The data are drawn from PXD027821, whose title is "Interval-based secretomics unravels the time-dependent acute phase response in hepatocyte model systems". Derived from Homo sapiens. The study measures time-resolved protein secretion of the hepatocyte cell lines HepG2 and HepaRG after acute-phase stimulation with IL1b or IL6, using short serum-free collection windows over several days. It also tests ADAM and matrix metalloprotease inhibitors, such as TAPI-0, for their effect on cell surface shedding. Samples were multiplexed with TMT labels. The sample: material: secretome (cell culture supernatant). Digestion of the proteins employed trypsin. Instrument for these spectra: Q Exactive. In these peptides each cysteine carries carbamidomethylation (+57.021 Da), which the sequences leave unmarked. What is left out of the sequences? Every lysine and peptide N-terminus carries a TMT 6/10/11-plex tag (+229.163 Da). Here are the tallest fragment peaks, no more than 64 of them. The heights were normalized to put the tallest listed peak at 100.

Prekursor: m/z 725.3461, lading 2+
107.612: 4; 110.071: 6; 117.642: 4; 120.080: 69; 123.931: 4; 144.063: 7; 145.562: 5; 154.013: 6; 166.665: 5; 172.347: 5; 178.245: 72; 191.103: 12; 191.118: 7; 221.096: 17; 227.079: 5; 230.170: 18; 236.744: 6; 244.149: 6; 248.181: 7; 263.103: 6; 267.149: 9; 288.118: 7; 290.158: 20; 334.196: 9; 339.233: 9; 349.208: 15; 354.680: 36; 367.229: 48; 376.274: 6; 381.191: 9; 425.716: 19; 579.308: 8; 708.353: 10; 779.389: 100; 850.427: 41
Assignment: HPDEAAFFDTA
Confidence in the match: high
Modified residues: only the fixed ones; Theoretical neutral mass: 1448.6775 Da; Intensity explained: 59%; Cleavages seen: 6 of 10; Protein: Fibrinogen alpha chain (FGA, P02671); Organism: Homo sapiens; Observed mass: 1448.678 Da; Termini: one end was not made by the enzyme; Order not shown by the fragments: P2-D3, F7-D9, T10-A11
Peak annotations:
779.389	b5+
120.080	Imm-F
367.229	b1+
850.427	b6+
425.716	b6++
230.170	tag ion
191.103	y2+
708.353	b4+
339.233	a1+
381.191	b5-H2O++
579.308	b3+
288.118	y3-H2O+
263.103	int(FD)
110.071	Imm-H